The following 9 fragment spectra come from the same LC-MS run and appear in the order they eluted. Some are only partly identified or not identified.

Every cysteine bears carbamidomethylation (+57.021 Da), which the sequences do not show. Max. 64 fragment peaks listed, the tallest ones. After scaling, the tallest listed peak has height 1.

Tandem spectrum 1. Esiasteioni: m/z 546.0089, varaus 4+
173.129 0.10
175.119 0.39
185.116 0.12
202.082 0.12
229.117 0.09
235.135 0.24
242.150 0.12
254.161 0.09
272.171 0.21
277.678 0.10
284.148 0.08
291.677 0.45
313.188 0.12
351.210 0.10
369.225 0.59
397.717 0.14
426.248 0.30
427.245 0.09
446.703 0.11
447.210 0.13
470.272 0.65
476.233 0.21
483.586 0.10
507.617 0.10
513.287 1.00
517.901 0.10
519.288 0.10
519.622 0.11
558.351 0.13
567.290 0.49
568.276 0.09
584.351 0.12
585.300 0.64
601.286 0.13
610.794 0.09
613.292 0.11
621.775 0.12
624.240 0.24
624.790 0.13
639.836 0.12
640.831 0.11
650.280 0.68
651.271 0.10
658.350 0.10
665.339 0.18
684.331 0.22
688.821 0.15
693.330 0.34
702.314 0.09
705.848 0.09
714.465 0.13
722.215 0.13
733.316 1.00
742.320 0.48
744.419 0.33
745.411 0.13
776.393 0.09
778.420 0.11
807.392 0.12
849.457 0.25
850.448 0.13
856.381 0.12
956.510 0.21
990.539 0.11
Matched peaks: 175.12 [y1], 185.12 [y3^2], 202.08 [b3], 229.12 [internal ID], 254.16 [y2-H2O], 272.17 [y2], 284.15 [y5-H2O^2], 369.23 [y3], 470.27 [y4], 567.29 [y5-H2O], 568.28 [y5-NH3], 585.30 [y5], 601.29 [b13-H3PO4^2], 624.24 [b7-H3PO4], 650.28 [b13^2], 693.33 [b15-H3PO4^2], 722.22 [b7], 733.32 [b15-H2O^2], 742.32 [b15^2], 807.39 [b17-H3PO4^2], 856.38 [b17^2]
Peptide call: SGGDTHS[Phospho]PPRGLGPSIDTPPR
Match confidence: moderate, 65%
Other contenders: SGGDT[Phospho]HSPPRGLGPSIDTPPR, very weak, 30%
Positional isomers that this scan does not fully resolve.
Probably mixed in: AAVAIQSQFR, charge 2, m/z 545.80; its peaks: 242.15 [b3], 313.19 [b4], 665.34 [y5], 778.42 [y6], 849.46 [y7]

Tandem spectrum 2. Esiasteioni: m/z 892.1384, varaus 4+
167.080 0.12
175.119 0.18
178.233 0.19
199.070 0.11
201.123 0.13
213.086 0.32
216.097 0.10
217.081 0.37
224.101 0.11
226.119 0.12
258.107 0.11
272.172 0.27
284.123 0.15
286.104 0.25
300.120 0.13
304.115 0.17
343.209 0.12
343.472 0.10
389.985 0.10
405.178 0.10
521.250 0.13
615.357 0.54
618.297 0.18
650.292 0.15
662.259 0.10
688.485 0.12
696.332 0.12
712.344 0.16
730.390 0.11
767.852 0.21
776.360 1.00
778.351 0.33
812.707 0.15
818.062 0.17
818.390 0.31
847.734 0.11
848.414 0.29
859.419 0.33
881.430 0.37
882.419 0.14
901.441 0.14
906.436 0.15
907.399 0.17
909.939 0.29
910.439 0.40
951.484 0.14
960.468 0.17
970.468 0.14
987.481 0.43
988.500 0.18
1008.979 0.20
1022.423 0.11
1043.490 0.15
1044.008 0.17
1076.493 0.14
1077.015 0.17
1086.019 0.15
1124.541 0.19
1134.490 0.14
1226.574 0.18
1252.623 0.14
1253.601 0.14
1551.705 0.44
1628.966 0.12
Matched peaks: 175.12 [y1], 199.07 [b2-H2O], 213.09 [internal PD], 216.10 [internal NT], 217.08 [b2], 258.11 [internal QE], 272.17 [y2], 284.12 [internal PDA], 286.10 [b3-H2O], 300.12 [internal SPD], 304.12 [b3], 343.21 [y3], 615.36 [y6], 618.30 [y11-NH3^2], 730.39 [y7], 767.85 [y14-NH3^2], 776.36 [y14^2], 859.42 [y8], 881.43 [y16^2], 901.44 [y17-NH3^2], 909.94 [y17^2], 910.44 [y17^2 isotope], 960.47 [y18^2], 970.47 [y9-NH3], 987.48 [y9], 1008.98 [y19^2], 1043.49 [y20-H3PO4^2], 1124.54 [y10], 1134.49 [y21-NH3^2], 1252.62 [y11], 1551.71 [y14]
Peptide call: TDSFSNTASSPDATS[Phospho]PTGPLPSDQHQEDSGKAPR
Match confidence: weak, 55%
Other contenders: TDSFSNTASS[Phospho]PDATSPTGPLPSDQHQEDSGKAPR, very weak, 20%; TDSFSNTAS[Phospho]SPDATSPTGPLPSDQHQEDSGKAPR, very weak, 5%; TDSFS[Phospho]NTASSPDATSPTGPLPSDQHQEDSGKAPR, very weak, 5%
Positional isomers that this scan does not fully resolve.

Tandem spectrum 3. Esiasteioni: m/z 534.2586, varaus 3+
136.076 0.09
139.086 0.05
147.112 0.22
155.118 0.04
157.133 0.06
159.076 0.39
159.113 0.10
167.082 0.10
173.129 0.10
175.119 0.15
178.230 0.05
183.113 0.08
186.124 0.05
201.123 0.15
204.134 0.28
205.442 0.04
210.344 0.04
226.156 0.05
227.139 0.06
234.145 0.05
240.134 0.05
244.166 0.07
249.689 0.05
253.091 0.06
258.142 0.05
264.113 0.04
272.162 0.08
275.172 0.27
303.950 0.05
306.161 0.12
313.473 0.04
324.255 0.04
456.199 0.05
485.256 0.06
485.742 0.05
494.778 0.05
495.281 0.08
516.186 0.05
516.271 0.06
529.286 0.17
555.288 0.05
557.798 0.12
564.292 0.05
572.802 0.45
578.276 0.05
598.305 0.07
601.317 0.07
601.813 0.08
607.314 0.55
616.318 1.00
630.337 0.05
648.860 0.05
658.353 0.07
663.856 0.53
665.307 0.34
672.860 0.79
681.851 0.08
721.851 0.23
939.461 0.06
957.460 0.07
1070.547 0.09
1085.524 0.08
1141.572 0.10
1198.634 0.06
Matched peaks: 147.11 [y1], 159.08 [b2], 173.13 [internal LS-CO], 183.11 [internal LS-H2O], 186.12 [y2-H2O], 201.12 [internal LS], 204.13 [y2], 244.17 [a3], 258.14 [y3-NH3], 272.16 [b3], 275.17 [y3], 494.78 [y9^2], 529.29 [y10-H3PO4^2], 572.80 [y11-H3PO4^2], 578.28 [y10^2], 616.32 [y12-H3PO4^2], 665.31 [y12^2], 672.86 [y13-H3PO4^2], 721.85 [y13^2]
Peptide call: SALSSS[Phospho]LRDLSEAGK
Match confidence: moderate, 70%
Other contenders: SALSSSLRDLS[Phospho]EAGK, very weak, 25%
Positional isomers that this scan does not fully resolve.

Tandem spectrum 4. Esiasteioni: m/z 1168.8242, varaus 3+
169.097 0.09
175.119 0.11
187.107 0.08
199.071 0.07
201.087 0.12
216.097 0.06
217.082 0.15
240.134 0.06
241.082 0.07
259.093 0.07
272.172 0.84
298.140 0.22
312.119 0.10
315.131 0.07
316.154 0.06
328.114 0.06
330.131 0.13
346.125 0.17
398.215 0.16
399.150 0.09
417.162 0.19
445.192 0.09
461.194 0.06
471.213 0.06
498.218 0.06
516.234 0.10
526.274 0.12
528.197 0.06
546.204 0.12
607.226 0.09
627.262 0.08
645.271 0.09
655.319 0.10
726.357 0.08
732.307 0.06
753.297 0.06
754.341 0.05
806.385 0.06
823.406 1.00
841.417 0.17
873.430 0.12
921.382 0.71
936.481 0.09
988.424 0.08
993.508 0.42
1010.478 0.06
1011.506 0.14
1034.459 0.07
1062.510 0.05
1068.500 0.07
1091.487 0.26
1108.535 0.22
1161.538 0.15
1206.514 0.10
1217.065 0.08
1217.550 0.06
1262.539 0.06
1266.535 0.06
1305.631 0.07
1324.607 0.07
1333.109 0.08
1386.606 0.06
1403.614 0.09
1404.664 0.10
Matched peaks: 169.10 [b2-H2O], 175.12 [y1], 187.11 [b2], 199.07 [internal SE-H2O], 201.09 [internal EA], 216.10 [internal SQ], 217.08 [internal SE], 241.08 [internal EE-H2O], 259.09 [internal EE], 272.17 [y2], 298.14 [b3-H2O], 312.12 [internal EEA-H2O], 315.13 [internal EQG], 316.15 [b3], 328.11 [internal SEE-H2O], 330.13 [internal EEA], 346.13 [internal SEE], 398.22 [y4-H3PO4], 417.16 [internal SEEA], 445.19 [b4], 461.19 [y8^2], 498.22 [b5-H2O], 516.23 [b5], 526.27 [y5-H3PO4], 607.23 [y5-NH3], 627.26 [b6-H2O], 645.27 [b6], 655.32 [y6-H3PO4], 726.36 [y7-H3PO4], 732.31 [b7], 753.30 [y6], 823.41 [y8-H3PO4], 921.38 [y8], 936.48 [y9-H3PO4], 988.42 [b9], 993.51 [y10-H3PO4], 1034.46 [y9], 1091.49 [y10]
Peptide call: VSEEAESQQWDTSKGDQVS[Phospho]QNGLPAEQGS[Phospho]PR
Match confidence: strong, 85%
Other contenders: VSEEAESQQWDTS[Phospho]KGDQVSQNGLPAEQGS[Phospho]PR, very weak, 5%
Positional isomers that this scan does not fully resolve.
Mass error: -0.2 ppm
Bond coverage: 13 of 30
Order not fixed by the main ion series: V1-S2, W10-N21, P24-A25, E26-S29

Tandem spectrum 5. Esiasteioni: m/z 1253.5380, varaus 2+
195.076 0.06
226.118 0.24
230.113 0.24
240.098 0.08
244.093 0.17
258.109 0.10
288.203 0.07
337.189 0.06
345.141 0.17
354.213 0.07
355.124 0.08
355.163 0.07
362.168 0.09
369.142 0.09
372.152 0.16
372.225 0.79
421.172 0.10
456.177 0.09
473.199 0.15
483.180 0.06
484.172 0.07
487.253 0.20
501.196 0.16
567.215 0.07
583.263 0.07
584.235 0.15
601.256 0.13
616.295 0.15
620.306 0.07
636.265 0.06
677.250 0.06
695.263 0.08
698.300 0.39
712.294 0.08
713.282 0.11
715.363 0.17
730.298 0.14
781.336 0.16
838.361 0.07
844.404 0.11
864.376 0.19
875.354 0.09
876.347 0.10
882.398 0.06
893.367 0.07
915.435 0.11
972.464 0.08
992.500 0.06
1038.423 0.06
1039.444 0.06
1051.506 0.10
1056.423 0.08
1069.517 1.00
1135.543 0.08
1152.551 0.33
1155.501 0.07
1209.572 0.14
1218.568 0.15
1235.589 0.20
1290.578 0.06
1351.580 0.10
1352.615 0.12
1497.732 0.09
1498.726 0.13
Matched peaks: 226.12 [internal PQ], 230.11 [b2], 240.10 [internal QE-H2O], 244.09 [internal QD], 258.11 [internal QE], 345.14 [b3], 354.21 [y3-H2O], 355.16 [internal PGAE], 372.15 [internal QDQ], 372.23 [y3], 421.17 [internal QEY], 456.18 [b4-NH3], 473.20 [b4], 487.25 [y4], 501.20 [internal DQQE], 584.24 [b5-NH3], 601.26 [b5], 616.30 [y5], 712.29 [b6-H2O], 713.28 [b6-NH3], 715.36 [y6], 730.30 [b6], 844.40 [y7], 875.35 [b7-H2O], 876.35 [b7-NH3], 893.37 [b7], 915.44 [y8], 972.46 [y9], 1038.42 [b8-H2O], 1051.51 [y10-H2O], 1056.42 [b8], 1069.52 [y10], 1152.55 [y11-H3PO4], 1155.50 [b9], 1351.58 [y12]
Peptide call: TQDQQEYYVTT[Phospho]PGAEVEDPQK
Match confidence: strong, 95%
Mass error: +1.2 ppm
Bond coverage: 16 of 20
Order not fixed by the main ion series: T1-Q2, T10-T11, P19-K21

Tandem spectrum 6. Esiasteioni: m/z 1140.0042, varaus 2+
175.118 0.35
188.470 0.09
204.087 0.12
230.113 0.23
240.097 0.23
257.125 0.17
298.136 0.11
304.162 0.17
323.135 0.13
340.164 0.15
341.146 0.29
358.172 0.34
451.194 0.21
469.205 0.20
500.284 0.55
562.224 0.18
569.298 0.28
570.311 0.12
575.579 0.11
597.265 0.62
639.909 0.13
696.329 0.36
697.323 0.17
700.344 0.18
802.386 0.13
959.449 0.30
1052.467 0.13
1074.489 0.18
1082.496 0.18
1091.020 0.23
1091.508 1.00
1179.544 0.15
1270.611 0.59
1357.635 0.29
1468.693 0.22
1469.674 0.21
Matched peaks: 175.12 [y1], 230.11 [internal QT], 240.10 [b2], 257.13 [internal QQ], 304.16 [y2], 323.14 [b3-H2O], 340.16 [internal QTQ-H2O], 341.15 [b3], 358.17 [internal QTQ], 451.19 [b4-H2O], 469.21 [b4], 500.28 [y4], 569.30 [y5-H3PO4], 597.27 [b5], 696.33 [b6], 700.34 [y6-H3PO4], 959.45 [y9-H3PO4], 1074.49 [y10-H3PO4], 1091.02 [parent-H3PO4^2], 1270.61 [y12-H3PO4], 1357.64 [y13-H3PO4]
Peptide call: [Gln->pyro-Glu]-QQTQQVQSPVDSATMS[Phospho]PVER
Match confidence: very strong, 98%
Mass error: +0.1 ppm
Bond coverage: 8 of 19
Order not fixed by the main ion series: Q1-Q2, Q7-S16, P17-V18

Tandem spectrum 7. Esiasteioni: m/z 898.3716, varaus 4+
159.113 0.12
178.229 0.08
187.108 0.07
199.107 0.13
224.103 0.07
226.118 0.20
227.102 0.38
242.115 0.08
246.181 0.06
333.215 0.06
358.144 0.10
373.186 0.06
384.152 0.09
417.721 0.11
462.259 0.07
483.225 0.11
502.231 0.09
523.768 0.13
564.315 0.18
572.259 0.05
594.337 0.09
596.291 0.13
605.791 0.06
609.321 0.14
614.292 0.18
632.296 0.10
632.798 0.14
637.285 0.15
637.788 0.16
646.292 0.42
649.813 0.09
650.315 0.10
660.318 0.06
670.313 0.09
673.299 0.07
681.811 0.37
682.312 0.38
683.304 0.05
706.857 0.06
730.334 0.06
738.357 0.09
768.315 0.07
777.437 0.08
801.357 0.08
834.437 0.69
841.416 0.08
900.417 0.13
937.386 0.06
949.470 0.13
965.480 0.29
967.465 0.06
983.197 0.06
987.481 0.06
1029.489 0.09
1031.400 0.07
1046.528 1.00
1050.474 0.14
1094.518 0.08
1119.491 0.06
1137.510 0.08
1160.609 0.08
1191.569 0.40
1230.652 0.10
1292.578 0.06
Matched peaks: 224.10 [b3-H2O], 242.12 [b3], 246.18 [y2], 333.22 [y3], 358.14 [internal PEM], 373.19 [internal PQF], 417.72 [y7^2], 462.26 [y4], 502.23 [internal PQFE], 596.29 [y10^2], 609.32 [y5], 681.81 [y12-NH3^2], 682.31 [y12-NH3^2 isotope], 834.44 [y7], 965.48 [y8], 1031.40 [b11], 1094.52 [y9], 1191.57 [y10]
Peptide call: GPSSQEDESGGLEDS[Phospho]PDRGACSTPEMPQFESVK
Match confidence: very weak, 30%
Other contenders: GPSSQEDES[Phospho]GGLEDSPDRGACSTPEMPQFESVK, very weak, 25%; GPSS[Phospho]QEDESGGLEDSPDRGACSTPEMPQFESVK, very weak, 20%; GPS[Phospho]SQEDESGGLEDSPDRGACSTPEMPQFESVK, very weak, 5%; anything else, very weak, 20%
Positional isomers that this scan does not fully resolve.

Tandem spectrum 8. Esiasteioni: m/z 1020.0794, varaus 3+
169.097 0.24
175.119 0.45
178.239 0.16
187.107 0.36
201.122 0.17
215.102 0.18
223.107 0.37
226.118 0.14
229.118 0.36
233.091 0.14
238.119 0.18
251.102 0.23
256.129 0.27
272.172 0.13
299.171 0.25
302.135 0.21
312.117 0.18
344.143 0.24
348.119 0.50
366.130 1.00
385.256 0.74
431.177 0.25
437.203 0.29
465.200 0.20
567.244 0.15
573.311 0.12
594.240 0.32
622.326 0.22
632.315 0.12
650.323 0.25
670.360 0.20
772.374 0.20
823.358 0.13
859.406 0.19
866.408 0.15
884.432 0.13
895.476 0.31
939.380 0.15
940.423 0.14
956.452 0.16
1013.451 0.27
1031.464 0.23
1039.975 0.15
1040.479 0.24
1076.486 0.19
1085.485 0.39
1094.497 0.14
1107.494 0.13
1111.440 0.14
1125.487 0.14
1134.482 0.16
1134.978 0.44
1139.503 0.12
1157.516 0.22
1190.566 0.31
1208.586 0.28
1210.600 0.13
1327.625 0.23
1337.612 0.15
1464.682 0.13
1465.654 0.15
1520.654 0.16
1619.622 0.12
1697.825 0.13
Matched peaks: 175.12 [y1], 223.11 [a2], 233.09 [b2-H2O], 238.12 [internal PAS-H2O], 251.10 [b2], 256.13 [internal PAS], 302.14 [internal SDV], 344.14 [internal DVE], 348.12 [b3-H2O], 366.13 [b3], 385.26 [y3], 431.18 [internal SDVE], 437.20 [a4], 465.20 [b4], 594.24 [b5], 632.32 [y5], 772.37 [y7-H3PO4], 859.41 [y8-H3PO4], 939.38 [y8-H2O], 1031.46 [y10-H3PO4], 1134.48 [y22-H3PO4^2]
Peptide call: YSDVEVPASVTGHSFAS[Phospho]DGDSGT[Phospho]CSPLR
Match confidence: weak, 40%
Other contenders: YSDVEVPASVTGHSFAS[Phospho]DGDSGTCS[Phospho]PLR, very weak, 25%; YSDVEVPASVTGHSFAS[Phospho]DGDS[Phospho]GTCSPLR, very weak, 5%; anything else, very weak, 30%
Positional isomers that this scan does not fully resolve.

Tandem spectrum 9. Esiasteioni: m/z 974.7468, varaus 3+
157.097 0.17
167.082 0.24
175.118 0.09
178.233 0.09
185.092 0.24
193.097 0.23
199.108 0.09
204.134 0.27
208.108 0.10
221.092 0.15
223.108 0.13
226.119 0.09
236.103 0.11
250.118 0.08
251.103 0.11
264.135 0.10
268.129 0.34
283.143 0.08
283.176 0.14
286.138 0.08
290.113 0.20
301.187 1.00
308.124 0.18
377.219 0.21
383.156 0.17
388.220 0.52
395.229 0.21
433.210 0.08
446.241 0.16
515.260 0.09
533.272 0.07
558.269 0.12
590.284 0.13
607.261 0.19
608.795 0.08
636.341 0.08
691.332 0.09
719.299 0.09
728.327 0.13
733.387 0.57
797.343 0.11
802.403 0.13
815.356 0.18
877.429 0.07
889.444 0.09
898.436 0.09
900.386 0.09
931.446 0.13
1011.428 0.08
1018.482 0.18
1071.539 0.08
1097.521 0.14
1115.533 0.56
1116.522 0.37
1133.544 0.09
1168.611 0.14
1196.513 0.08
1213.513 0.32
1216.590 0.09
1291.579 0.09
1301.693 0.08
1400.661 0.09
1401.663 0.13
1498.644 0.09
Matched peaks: 157.10 [internal SP-CO], 167.08 [internal SP-H2O], 185.09 [internal SP], 193.10 [a2], 199.11 [internal TP], 204.13 [y2], 221.09 [b2], 223.11 [internal YS-CO], 251.10 [internal YS], 268.13 [internal PST-H2O], 283.18 [y3-H2O], 286.14 [internal PST], 290.11 [b3-H2O], 301.19 [y3], 308.12 [b3], 388.22 [y4], 395.23 [internal SPPL], 433.21 [internal PTFS], 558.27 [y11-H3PO4^2], 607.26 [y11^2], 608.80 [y12-H3PO4^2], 636.34 [y6], 719.30 [b6], 733.39 [y7], 802.40 [y8-H3PO4], 900.39 [y8], 931.45 [y9-H3PO4], 1018.48 [y10-H3PO4], 1115.53 [y11-H3PO4], 1213.51 [y11], 1216.59 [y12-H3PO4], 1400.66 [y14-H3PO4], 1401.66 [y14-H3PO4 isotope], 1498.64 [y14]
Peptide call: GYSYFTGSSPPLS[Phospho]PSTPSES[Phospho]PTFSPGK
Match confidence: weak, 45%
Other contenders: GYSYFTGSS[Phospho]PPLSPSTPSES[Phospho]PTFSPGK, weak, 40%; GYSYFTGS[Phospho]SPPLSPSTPSES[Phospho]PTFSPGK, very weak, 10%
Positional isomers that this scan does not fully resolve.

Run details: Sample from Mus musculus. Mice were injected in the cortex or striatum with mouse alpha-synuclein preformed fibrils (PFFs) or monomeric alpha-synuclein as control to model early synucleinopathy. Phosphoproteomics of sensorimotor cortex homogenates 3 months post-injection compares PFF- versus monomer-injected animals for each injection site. Experimental condition: strain: C57; material: sensorimotor cortex homogenate; treatment: alpha-synuclein preformed fibrils; time: 3 months post-injection; extract: phosphopeptide enrichment (PolyMAC). Proteolytic enzyme: trypsin. Instrument: Orbitrap Fusion Lumos (fragmentation by HCD).